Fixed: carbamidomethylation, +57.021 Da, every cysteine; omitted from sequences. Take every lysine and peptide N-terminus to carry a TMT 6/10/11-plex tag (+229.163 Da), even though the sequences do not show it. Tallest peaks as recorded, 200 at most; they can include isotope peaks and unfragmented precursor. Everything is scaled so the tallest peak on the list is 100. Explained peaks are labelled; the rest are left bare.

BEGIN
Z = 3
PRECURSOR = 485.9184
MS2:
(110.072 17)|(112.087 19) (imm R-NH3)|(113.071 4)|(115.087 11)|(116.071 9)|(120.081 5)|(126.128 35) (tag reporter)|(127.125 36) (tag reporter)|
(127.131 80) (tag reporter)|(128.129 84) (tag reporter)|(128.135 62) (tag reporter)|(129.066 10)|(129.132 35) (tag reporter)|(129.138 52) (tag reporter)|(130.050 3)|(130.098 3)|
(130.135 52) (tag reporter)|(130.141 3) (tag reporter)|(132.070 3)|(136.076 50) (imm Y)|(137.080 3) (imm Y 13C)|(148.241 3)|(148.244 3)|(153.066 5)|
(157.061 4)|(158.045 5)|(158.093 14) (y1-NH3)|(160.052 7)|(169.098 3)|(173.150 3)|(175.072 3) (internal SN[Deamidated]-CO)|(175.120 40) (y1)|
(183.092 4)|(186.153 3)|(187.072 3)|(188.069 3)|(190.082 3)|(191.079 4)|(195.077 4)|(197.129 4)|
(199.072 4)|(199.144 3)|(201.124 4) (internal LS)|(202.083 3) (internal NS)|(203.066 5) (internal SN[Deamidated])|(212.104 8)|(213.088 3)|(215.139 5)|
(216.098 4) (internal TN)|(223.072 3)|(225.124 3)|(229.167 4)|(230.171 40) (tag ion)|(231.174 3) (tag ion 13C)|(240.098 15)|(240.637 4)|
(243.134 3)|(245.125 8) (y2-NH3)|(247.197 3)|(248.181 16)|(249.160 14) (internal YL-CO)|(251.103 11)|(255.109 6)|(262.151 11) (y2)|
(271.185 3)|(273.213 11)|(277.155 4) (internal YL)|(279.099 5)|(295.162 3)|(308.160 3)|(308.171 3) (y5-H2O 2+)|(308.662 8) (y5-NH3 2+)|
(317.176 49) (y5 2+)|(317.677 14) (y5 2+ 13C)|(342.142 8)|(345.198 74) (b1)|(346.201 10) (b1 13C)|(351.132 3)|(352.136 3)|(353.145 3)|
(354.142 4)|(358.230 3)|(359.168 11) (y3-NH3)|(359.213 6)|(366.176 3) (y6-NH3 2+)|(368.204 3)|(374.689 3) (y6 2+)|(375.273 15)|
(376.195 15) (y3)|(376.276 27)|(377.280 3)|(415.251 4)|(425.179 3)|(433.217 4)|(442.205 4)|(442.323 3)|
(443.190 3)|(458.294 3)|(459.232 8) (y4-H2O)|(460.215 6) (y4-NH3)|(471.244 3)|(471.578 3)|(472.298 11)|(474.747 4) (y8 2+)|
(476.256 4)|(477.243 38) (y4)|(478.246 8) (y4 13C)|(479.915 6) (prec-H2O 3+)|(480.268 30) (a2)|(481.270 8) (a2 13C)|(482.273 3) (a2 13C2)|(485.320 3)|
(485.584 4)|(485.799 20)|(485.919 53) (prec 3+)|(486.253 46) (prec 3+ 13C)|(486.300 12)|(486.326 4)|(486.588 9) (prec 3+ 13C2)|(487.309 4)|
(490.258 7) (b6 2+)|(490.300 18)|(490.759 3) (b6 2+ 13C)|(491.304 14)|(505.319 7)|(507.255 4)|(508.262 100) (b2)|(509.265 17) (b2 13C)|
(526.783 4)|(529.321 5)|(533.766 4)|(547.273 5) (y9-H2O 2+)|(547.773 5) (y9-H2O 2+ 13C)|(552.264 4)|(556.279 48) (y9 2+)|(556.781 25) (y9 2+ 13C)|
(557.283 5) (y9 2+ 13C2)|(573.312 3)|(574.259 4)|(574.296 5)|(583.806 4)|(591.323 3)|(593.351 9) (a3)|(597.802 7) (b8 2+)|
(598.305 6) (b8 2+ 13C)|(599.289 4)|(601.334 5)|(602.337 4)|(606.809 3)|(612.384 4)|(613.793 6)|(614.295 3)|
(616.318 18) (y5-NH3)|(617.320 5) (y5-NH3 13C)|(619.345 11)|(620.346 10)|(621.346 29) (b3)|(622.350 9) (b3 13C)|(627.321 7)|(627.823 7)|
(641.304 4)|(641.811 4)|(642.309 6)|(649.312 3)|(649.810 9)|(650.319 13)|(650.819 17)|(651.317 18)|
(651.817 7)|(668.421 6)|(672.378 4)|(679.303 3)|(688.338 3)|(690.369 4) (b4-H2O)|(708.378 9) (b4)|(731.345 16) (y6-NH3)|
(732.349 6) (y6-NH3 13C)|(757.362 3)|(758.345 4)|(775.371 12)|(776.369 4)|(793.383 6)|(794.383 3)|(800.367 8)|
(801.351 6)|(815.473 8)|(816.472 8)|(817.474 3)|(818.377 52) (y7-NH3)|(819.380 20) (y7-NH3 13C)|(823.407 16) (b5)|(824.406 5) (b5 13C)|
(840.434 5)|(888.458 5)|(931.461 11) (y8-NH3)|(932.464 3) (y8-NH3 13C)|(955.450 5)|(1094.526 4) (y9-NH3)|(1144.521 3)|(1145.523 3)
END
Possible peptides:
* DYLSN[Deamidated]RTNSR, probability 0.99
PTMs: deamidation on N5
Share of listed intensity explained: 67%
Observed mass: 1454.733 Da

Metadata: The sample comes from Mus musculus. Sample conditions: strain: C57BL/6J; material: pancreatic islets.